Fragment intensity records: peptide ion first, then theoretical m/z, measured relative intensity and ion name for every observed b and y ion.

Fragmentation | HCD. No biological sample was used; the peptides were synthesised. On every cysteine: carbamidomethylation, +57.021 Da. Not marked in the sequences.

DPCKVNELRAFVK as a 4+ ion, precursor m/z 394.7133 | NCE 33
147.113 999 y1
197.128 50 y3++
213.087 90 b2
246.181 220 y2
310.698 160 y5++
326.191 20 y8+++
367.240 659 y6++
373.118 60 b3
393.250 80 y3
401.912 110 y10+++
431.761 370 y7++
455.255 360 y11+++
464.287 70 y4
477.247 40 b12+++
487.606 80 y12+++
488.782 649 y8++
501.213 20 b4
538.317 559 y9++
592.298 30 b10++
602.364 170 y10++
620.388 60 y5
682.379 90 y11++
733.472 130 y6
862.515 70 y7
976.557 140 y8
1075.626 100 y9

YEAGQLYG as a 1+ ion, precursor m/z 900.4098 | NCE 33
239.103 160 y2
293.113 999 b2
352.187 90 y3
364.150 490 b3
421.172 180 b4
480.245 10 y4
549.230 350 b5
662.314 230 b6
825.378 20 b7

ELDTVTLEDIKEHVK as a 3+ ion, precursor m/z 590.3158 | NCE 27
147.113 50 y1
243.134 40 b2
246.181 40 y2
377.235 50 y6++
499.269 80 y8++
512.283 80 y4
555.811 150 y9++
606.335 999 y10++
640.378 40 y5
655.869 519 y11++
706.393 260 y12++
753.462 20 y6
763.907 579 y13++
820.449 20 y14++
868.489 50 y7
997.531 70 y8
1211.663 40 y10